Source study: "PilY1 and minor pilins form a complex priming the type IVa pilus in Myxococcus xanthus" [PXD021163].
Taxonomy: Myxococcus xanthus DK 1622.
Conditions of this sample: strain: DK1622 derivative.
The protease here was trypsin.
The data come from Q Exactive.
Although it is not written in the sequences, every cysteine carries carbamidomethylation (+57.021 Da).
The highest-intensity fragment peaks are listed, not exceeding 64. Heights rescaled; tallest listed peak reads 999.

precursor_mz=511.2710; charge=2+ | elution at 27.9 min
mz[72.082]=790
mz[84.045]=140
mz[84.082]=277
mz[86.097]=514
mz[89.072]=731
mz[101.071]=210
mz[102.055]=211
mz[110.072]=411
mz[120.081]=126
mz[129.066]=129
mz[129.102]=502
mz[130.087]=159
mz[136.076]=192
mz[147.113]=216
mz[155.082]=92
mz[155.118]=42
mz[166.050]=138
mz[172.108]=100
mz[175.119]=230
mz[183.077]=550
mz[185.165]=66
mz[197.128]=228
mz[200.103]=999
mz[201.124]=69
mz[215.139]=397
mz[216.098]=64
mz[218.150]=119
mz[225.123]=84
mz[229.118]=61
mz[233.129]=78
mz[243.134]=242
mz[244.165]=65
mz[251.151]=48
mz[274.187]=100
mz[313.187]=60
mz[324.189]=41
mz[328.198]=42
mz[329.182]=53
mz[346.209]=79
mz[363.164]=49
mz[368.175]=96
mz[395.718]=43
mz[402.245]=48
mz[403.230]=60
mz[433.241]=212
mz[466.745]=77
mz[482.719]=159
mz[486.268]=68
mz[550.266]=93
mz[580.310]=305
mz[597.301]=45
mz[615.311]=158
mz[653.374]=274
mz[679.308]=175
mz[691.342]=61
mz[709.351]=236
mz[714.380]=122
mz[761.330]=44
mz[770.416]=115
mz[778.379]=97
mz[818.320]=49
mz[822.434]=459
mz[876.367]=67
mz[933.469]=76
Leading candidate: AQLEFSQAK, 99%
Modifications: none
Formula: C45H72N12O15
Share of listed intensity explained: 50%
Bond coverage: 7 of 8
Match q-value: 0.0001
Protein's organism: Myxococcus xanthus
Measured neutral mass: 1020.527 Da
Assigned peaks:
mz[72.082]=790 <?>
mz[84.045]=140 <imm. E-18>
mz[84.082]=277 <imm. K-17>
mz[86.097]=514 <imm. L/I>
mz[89.072]=731 <?>
mz[101.071]=210 <imm. Q>
mz[102.055]=211 <imm. E>
mz[110.072]=411 <?>
mz[120.081]=126 <imm. F>
mz[129.066]=129 <?>
mz[129.102]=502 <y1-18>
mz[130.087]=159 <y1-17>
mz[136.076]=192 <?>
mz[147.113]=216 <y1>
mz[155.082]=92 <?>
mz[155.118]=42 <?>
mz[166.050]=138 <?>
mz[172.108]=100 <a2>
mz[175.119]=230 <?>
mz[183.077]=550 <b2-17>
mz[185.165]=66 <?>
mz[197.128]=228 <?>
mz[200.103]=999 <b2>
mz[201.124]=69 <y2-17>
mz[215.139]=397 <?>
mz[216.098]=64 <?>
mz[218.150]=119 <y2>
mz[225.123]=84 <?>
mz[229.118]=61 <?>
mz[233.129]=78 <?>
mz[243.134]=242 <?>
mz[244.165]=65 <?>
mz[251.151]=48 <?>
mz[274.187]=100 <?>
mz[313.187]=60 <b3>
mz[324.189]=41 <?>
mz[328.198]=42 <y3-18>
mz[329.182]=53 <y3-17>
mz[346.209]=79 <y3>
mz[363.164]=49 <int. FSQ>
mz[368.175]=96 <?>
mz[395.718]=43 <?>
mz[402.245]=48 <?>
mz[403.230]=60 <?>
mz[433.241]=212 <y4>
mz[466.745]=77 <y8-18^2>
mz[482.719]=159 <?>
mz[486.268]=68 <?>
mz[550.266]=93 <?>
mz[580.310]=305 <y5>
mz[597.301]=45 <?>
mz[615.311]=158 <?>
mz[653.374]=274 <?>
mz[679.308]=175 <?>
mz[691.342]=61 <y6-18>
mz[709.351]=236 <y6>
mz[714.380]=122 <?>
mz[761.330]=44 <?>
mz[770.416]=115 <?>
mz[778.379]=97 <?>
mz[818.320]=49 <?>
mz[822.434]=459 <y7>
mz[876.367]=67 <?>
mz[933.469]=76 <y8-17>
Likely co-fragmented peptide: ELVEM[Oxidation]EVR (2+), giving y1 175.119, b2 243.134, y2 274.187, y3 403.230, y4 550.266, y5 679.308, y6 778.379